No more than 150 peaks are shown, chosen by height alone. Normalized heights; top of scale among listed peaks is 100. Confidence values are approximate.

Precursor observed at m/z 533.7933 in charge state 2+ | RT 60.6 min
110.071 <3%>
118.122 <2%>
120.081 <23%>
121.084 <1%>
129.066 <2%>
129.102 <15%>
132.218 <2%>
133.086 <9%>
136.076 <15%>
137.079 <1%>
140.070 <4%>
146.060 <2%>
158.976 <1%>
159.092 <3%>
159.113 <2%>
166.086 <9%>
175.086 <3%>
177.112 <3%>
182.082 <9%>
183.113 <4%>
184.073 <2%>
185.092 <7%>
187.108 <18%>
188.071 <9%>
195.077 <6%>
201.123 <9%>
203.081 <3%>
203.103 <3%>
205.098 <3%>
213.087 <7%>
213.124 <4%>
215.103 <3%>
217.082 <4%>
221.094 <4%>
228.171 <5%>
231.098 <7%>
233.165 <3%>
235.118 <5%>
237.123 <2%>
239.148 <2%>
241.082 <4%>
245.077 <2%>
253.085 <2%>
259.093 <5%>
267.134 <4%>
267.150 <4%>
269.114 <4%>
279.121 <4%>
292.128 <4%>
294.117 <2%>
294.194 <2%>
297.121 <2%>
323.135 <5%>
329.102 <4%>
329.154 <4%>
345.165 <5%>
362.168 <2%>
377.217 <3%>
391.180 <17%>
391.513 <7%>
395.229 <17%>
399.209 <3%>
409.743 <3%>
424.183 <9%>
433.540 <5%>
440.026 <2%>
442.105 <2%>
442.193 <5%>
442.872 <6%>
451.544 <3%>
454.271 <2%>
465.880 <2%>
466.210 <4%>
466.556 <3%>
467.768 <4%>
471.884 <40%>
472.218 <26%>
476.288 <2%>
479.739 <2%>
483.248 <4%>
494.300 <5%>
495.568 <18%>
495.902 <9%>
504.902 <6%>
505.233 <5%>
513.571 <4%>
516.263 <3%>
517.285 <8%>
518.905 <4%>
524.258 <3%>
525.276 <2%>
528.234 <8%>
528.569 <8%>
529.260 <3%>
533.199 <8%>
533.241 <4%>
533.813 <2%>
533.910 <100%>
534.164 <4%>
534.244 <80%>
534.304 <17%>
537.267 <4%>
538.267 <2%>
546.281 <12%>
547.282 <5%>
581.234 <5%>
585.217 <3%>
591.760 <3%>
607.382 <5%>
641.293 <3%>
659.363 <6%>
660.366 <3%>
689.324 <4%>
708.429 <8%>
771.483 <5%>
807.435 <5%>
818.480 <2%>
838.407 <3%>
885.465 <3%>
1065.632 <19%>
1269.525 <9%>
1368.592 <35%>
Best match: ETQTLVKTF
Certainty: very high, 99%
Modifications: none; Theoretical neutral mass: 1065.5706 Da; Precursor mass error: +1.3 ppm; Matched intensity: 12%; Observed mass: 1065.572 Da; Residues whose order the peaks leave open: E1-T2
Peak annotations: 120.081 imm(F); 395.229 y3+; 166.086 y1+; 708.429 y6+; 213.087 b2-H2O+; 231.098 b2+; 442.193 b4-H2O+; 607.382 y5+; 494.300 y4+; 267.134 y2+; 377.217 y3-H2O+; 203.103 a2+; 409.743 y7-H2O++; 818.480 y7-H2O+; 476.288 y4-H2O+; 525.276 p-NH3++; 121.084 imm(F) M+1

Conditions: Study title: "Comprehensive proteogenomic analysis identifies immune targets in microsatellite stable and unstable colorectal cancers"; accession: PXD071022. organism=Homo sapiens. The sample: material: primary tumor tissue (large intestine); clinical group: colorectal adenocarcinoma; extract: HLA class I peptides (W6/32 immunoprecipitation). Was there a digestion step? No, the peptides were measured without protease treatment. MS used: Orbitrap Ascend.